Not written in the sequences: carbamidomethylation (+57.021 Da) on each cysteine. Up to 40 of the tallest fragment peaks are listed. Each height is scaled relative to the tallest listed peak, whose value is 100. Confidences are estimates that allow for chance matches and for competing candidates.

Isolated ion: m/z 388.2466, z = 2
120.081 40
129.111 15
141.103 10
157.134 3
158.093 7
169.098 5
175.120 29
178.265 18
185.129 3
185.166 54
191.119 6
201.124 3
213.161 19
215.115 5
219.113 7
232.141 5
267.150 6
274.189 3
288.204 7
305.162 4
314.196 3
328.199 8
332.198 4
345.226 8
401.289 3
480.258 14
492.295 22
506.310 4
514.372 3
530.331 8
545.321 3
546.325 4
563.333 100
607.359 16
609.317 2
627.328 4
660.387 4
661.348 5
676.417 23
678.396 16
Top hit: VLAFLGR
Est. probability: 99%
PTMs: none
Intensity explained: 68%
Cleavages seen: 6 of 6
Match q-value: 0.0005
Organism: Rhizobium etli
Observed mass: 774.479 Da
Explained peaks: y1 175.120, y2 232.141, y3 345.226, y4 492.295, y5 563.333, y6 676.417, b2 213.161, y1-NH3 158.093, y2-NH3 215.115, y3-NH3 328.199, a2 185.166, int LA-CO 157.134, int LA 185.129, int AF-CO 191.119, int AF 219.113, int LAF 332.198, imm. F 120.081

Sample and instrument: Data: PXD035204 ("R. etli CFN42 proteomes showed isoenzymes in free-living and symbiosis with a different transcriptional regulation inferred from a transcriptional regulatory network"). The sample under study is from Rhizobium etli CFN 42. Sample details: strain: CFN42; material: bacteroids from root nodules; setting: symbiosis with Phaseolus vulgaris; time: 18 days post-inoculation. Digest: trypsin. How were the spectra acquired? On LTQ, using HCD.